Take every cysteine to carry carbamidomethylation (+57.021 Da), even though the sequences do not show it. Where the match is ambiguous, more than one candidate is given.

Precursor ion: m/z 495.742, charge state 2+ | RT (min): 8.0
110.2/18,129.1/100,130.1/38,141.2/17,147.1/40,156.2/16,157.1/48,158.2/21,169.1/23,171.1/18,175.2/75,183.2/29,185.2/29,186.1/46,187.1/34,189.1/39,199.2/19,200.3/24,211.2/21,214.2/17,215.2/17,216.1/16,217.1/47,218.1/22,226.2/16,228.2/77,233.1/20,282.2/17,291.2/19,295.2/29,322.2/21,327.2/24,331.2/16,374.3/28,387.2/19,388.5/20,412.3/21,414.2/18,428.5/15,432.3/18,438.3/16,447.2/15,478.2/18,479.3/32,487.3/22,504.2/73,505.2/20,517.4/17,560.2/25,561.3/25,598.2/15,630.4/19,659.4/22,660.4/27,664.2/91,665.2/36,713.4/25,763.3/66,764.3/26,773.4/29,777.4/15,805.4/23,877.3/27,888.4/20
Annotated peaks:
ion	m/z
y1 +R	175.2
y4 +SAN	447.2
y5 +G	504.2
y6 +C	664.2
y7 +V	763.3
y8 +N	877.3
b2 +IN	228.2
b3 +V	327.2
y1-H2O	157.1
b2-NH3	211.2
y5+i	505.2
y6+i	665.2
y7+i	764.3
Leading candidate: INVCGSANR, probability 99%
Modifications: only the fixed ones; Calculated mass: 989.4713 Da; Explained intensity: 32%; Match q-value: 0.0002; Source protein: D-tagatose-1,6-bisphosphate aldolase subunit KbaY (kbaY, P0AB76); Organism: Escherichia coli; Residues whose order the peaks leave open: S6-N8

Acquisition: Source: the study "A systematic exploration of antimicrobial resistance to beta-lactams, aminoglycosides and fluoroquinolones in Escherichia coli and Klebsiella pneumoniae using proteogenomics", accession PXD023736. This sample is of Escherichia coli origin. Experimental condition: material: cell pellet; medium: Mueller-Hinton II broth; time: overnight culture. The proteins had been digested by trypsin. Instrument: Orbitrap Fusion Lumos (fragmentation by HCD). MS2 resolution: low (0.5 m/z tolerance).